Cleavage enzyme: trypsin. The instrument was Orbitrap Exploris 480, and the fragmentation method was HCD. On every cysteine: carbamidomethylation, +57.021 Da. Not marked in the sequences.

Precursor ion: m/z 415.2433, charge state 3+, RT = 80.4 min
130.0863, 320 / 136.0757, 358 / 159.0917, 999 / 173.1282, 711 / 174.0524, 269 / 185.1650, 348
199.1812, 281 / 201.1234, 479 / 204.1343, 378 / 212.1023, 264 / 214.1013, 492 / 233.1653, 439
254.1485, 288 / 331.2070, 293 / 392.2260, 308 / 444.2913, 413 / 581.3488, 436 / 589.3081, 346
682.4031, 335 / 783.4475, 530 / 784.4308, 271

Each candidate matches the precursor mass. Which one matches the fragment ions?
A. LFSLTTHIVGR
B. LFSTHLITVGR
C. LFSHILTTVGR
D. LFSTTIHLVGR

It's A: LFSLTTHIVGR. Matched b and y ion counts: 6 for A, 1 for B, 1 for C and 3 for D.

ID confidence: almost certain
Peaks accounted for:
ion	m/z
a2	233.1653
y3	331.2070
y7++	392.2260
y4	444.2913
y5	581.3488
y6	682.4031
y7	783.4475